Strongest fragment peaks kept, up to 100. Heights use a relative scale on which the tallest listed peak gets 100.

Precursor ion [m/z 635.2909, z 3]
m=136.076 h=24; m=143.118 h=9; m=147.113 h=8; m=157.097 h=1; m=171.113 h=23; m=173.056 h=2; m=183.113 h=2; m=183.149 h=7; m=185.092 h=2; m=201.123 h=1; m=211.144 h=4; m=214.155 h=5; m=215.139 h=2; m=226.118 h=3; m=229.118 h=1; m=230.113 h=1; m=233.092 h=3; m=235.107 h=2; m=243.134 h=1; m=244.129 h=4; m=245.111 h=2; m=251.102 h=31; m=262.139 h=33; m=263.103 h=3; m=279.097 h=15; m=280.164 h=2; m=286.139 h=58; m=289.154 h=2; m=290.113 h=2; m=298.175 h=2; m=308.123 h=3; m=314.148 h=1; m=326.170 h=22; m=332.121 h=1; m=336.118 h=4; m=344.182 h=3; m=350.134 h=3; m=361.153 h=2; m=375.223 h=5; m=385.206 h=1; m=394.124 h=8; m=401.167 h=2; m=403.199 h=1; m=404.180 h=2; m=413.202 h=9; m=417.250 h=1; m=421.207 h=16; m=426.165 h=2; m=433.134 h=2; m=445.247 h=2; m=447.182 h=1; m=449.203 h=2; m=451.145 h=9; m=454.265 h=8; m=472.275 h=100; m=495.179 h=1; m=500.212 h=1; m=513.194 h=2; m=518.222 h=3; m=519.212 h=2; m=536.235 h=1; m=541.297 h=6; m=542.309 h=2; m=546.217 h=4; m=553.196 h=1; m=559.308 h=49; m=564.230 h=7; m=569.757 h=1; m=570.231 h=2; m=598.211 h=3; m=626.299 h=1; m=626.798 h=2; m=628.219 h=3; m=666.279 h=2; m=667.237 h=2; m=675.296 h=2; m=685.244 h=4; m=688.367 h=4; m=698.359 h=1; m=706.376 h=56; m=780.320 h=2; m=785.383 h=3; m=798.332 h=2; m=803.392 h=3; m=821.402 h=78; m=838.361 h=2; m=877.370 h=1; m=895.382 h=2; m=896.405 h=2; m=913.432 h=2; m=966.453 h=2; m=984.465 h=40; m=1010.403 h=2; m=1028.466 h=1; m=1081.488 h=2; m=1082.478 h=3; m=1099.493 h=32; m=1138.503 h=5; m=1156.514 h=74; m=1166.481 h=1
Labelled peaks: no assignments
Ranked matches: no reliable match
Precursor neutral mass: 1902.851 Da

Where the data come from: Source species: Segatella baroniae B14. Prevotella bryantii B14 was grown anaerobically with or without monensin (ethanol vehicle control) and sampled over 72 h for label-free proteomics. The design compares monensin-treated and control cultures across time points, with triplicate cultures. Sample conditions: strain: B14; material: cells; medium: M2-B. The protease here was trypsin. Spectra were recorded on Q Exactive HF using HCD fragmentation.